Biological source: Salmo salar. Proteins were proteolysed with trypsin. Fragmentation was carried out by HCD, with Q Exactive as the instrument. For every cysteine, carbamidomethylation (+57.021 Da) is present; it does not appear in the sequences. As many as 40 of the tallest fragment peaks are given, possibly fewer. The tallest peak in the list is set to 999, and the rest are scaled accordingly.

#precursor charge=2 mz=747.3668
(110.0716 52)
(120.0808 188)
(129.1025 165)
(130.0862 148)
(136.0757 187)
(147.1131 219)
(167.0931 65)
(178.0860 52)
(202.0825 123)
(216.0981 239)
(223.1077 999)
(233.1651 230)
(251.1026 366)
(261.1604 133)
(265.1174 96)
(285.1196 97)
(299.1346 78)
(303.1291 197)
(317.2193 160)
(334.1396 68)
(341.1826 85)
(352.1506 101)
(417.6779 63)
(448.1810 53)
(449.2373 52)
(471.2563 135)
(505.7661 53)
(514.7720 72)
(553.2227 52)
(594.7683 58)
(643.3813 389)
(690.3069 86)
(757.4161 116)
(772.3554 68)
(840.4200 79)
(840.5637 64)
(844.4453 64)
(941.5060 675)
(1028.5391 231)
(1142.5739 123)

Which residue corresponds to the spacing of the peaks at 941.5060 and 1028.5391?
With a residue mass of 87.0320, serine (S) matches the gap of 87.0331.

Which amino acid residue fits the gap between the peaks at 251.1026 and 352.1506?
Observed 101.0480, residue mass 101.0477, matched to threonine (T).

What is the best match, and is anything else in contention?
{"SYTNSPSNPTQGLK": 0.99}

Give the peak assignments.
147.1131 y1 | 317.2193 y3 | 643.3813 y6 | 757.4161 y7 | 844.4453 y8 | 941.5060 y9 | 471.2563 y9^2 | 1028.5391 y10 | 514.7720 y10^2 | 1142.5739 y11 | 251.1026 b2 | 352.1506 b3 | 553.2227 b5 | 129.1025 y1-H2O | 130.0862 y1-NH3 | 505.7661 y10-H2O^2 | 334.1396 b3-H2O | 448.1810 b4-H2O | 223.1077 a2 | 202.0825 internal NS | 216.0981 internal TN | 265.1174 internal YT | 285.1196 internal TNS-H2O | 299.1346 internal NSP | 303.1291 internal TNS | 136.0757 immonium Y

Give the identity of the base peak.
That's a2 at m/z 223.1077, in other words the first 2 residues (SY), charge 1+, minus CO.

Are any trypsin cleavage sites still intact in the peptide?
There are none.

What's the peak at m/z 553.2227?
The peak at m/z 553.2227 is the ion b5, which here means the first 5 residues (SYTNS), charge 1+.